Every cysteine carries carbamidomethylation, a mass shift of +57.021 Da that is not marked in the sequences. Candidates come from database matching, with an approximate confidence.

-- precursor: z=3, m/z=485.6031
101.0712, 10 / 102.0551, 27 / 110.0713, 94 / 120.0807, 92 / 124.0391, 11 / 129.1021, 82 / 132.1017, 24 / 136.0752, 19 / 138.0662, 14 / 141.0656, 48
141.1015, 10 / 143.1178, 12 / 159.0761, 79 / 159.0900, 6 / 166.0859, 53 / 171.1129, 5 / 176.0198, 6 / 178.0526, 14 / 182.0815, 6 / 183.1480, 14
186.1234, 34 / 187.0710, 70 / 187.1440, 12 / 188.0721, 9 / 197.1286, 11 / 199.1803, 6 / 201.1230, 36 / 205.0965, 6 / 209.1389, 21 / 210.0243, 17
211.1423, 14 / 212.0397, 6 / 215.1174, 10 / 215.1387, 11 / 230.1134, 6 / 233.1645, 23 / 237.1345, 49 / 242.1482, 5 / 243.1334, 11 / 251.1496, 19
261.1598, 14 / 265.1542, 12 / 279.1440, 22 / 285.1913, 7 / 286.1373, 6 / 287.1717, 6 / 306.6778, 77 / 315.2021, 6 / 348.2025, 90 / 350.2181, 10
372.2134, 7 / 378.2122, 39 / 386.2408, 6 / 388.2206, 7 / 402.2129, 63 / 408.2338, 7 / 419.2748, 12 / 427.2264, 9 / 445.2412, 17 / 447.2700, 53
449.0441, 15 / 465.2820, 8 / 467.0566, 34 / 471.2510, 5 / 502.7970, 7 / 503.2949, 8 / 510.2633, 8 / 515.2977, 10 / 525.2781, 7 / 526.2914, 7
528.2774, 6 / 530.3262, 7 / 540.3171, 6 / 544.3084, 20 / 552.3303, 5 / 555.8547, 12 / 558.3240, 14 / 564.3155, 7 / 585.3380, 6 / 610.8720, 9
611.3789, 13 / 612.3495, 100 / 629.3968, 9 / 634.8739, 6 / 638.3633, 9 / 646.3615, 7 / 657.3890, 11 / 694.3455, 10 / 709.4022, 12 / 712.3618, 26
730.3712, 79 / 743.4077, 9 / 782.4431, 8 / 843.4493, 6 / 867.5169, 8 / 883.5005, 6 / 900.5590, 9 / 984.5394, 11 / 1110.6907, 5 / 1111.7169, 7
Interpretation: GEVGKTTGIPIHVF [99%]
Modifications: none; Molecular formula: C67H107N17O19; Monoisotopic mass: 1453.7929 Da; Share of listed intensity explained: 50%; Backbone bonds with an ion: 10 of 13; Measured neutral mass: 1453.787 Da; Peptide ends: one end was not made by the enzyme
Identified fragments:
  102.0551 imm E
  110.0713 imm H
  120.0807 imm F
  159.0761 a2
  166.0859 y1
  187.0710 b2
  188.0721 b2 isotope
  265.1542 y2
  285.1913 internal-VGK
  286.1373 b3
  287.1717 internal-GKT
  306.6778 y5^2+
  348.2025 internal-PIH
  350.2181 internal-IHV
  386.2408 internal-VGKT
  388.2206 internal-GKTT
  402.2129 y3
  447.2700 internal-PIHV
  471.2510 b5
  515.2977 y4
  585.3380 y11^2+
  612.3495 y5
  634.8739 y12^2+
  712.3618 b8-H2O
  730.3712 b8
  843.4493 b9
  883.5005 y8
  984.5394 y9

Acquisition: The sample derives from Homo sapiens. Enzyme used for proteolysis: chymotrypsin. Tandem mass spectra were obtained on Q Exactive Plus by means of HCD fragmentation.